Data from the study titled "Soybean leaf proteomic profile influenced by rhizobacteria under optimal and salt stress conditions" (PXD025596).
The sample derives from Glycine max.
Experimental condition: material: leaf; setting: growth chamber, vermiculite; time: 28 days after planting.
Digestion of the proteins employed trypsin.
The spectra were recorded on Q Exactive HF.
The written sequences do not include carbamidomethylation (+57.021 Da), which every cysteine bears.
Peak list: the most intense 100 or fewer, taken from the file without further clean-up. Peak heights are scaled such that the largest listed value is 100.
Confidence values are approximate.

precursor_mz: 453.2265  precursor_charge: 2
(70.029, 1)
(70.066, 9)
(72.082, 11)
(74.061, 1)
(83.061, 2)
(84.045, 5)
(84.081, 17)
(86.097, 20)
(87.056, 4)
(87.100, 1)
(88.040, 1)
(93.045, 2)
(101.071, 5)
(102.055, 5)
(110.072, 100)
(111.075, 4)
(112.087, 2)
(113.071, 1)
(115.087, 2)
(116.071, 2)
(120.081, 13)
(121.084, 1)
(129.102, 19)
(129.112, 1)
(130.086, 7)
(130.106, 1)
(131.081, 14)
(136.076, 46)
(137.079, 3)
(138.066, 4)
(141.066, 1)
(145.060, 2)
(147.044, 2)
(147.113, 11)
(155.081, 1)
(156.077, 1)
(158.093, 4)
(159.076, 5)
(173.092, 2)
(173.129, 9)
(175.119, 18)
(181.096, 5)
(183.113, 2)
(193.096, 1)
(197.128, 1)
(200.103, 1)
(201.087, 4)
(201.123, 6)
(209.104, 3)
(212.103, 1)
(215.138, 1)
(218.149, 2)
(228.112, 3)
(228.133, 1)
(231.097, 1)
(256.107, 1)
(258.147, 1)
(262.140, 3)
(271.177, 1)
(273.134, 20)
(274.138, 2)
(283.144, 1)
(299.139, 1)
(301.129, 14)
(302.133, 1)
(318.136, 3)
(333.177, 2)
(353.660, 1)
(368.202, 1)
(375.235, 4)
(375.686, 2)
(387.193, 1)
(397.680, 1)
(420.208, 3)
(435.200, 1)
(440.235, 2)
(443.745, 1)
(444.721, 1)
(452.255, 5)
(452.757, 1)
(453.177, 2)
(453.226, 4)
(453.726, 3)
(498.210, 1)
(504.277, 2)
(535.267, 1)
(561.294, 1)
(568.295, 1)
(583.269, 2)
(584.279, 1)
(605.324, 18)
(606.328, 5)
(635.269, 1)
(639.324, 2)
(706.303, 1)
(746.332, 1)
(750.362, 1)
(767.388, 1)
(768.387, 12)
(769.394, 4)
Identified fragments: 175.119 y1 +R, 375.235 y3 +SI, 504.277 y4 +E, 605.324 y5 +T, 768.387 y6 +Y, 301.129 b2 +HY, 158.093 y1-NH3, 271.177 y2-NH3, 273.134 a2, 453.226 parent^2, 173.129 internal SI-CO, 183.113 internal SI-H2O, 201.123 internal SI, 231.097 internal TE, 74.061 imm T, 84.045 imm E-H2O, 86.097 imm L/I, 102.055 imm E, 110.072 imm H, 112.087 imm R-NH3, 129.112 imm R, 136.076 imm Y, 87.100 imm L/I iso1, 111.075 imm H iso1, 137.079 imm Y iso1, 274.138 a2 iso1, 302.133 b2 iso1, 453.726 parent^2 iso1, 606.328 y5 iso1, 769.394 y6 iso1
Candidate: HYTESIR [0.99]
Chemical formula: C39H60N12O13 | Theoretical neutral mass: 904.4403 Da | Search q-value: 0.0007 | Neutral mass: 904.438 Da | Residues whose order the peaks leave open: S5-I6